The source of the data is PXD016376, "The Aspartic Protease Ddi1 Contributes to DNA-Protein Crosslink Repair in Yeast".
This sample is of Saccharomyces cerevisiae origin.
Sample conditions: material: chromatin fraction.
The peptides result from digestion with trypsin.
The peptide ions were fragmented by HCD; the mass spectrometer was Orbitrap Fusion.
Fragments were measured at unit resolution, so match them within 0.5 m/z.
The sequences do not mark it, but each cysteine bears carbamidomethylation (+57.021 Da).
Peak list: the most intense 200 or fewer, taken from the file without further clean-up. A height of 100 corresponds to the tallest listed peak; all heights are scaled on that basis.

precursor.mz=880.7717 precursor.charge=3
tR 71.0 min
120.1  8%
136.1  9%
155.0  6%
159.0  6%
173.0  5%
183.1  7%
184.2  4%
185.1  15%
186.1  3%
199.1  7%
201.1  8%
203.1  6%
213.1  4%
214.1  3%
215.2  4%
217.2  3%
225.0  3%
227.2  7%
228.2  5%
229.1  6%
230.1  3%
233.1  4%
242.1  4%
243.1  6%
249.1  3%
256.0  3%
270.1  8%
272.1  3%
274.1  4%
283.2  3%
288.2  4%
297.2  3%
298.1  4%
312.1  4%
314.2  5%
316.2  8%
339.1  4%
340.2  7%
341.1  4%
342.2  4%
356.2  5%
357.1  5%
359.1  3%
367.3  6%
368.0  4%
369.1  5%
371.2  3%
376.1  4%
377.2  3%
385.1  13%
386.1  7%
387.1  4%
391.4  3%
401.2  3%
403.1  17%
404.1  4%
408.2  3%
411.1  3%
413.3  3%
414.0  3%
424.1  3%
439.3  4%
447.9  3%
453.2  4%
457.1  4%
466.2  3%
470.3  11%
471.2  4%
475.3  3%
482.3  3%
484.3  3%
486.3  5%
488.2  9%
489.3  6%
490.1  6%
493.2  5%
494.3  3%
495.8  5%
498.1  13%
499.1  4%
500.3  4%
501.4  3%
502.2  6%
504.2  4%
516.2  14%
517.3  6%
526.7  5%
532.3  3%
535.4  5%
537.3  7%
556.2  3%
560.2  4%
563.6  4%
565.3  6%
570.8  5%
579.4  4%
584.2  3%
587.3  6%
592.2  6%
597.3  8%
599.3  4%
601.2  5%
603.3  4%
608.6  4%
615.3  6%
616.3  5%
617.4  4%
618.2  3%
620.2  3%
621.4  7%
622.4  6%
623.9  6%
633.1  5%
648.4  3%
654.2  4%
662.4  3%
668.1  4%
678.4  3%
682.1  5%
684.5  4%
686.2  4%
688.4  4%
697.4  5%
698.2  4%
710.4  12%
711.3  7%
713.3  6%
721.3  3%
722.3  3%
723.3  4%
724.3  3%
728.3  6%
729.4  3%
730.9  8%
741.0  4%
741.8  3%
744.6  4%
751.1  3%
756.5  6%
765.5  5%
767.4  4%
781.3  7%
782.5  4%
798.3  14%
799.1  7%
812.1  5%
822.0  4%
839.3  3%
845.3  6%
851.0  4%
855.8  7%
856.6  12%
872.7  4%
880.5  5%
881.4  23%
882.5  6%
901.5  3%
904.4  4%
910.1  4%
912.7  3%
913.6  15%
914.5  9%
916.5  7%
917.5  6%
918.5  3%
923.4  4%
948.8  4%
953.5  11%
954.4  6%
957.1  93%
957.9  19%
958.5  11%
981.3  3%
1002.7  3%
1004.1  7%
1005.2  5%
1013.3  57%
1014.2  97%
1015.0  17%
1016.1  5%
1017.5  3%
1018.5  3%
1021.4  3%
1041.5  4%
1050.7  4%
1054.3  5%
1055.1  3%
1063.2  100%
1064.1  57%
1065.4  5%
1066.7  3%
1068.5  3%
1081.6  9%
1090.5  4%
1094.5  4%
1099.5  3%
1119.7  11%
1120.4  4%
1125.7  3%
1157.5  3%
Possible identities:
  EASDIVLSDDNFASILNAVEEGR[Label:13C(6)15N(4)]R[Label:13C(6)15N(4)] 99%
Calculated monoisotopic mass: 2639.2942 Da
Error: -0.3 ppm
Matched intensity: 30%
Bond coverage: 10 of 23
Precursor neutral mass: 2639.293 Da
Marked peaks:
  185.1 y1
  201.1 b2
  288.2 b3
  385.1 b4-H2O
  403.1 b4
  404.1 b4 iso1
  488.2 a5
  498.1 b5-H2O
  499.1 b5-H2O iso1
  516.2 b5
  517.3 b5 iso1
  537.3 y4
  615.3 b6
  710.4 b7-H2O
  728.3 b7
  729.4 b7 iso1
  798.3 y14++
  913.6 y16++
  957.1 y17++
  1013.3 y18++
  1063.2 y19++
  1119.7 y20++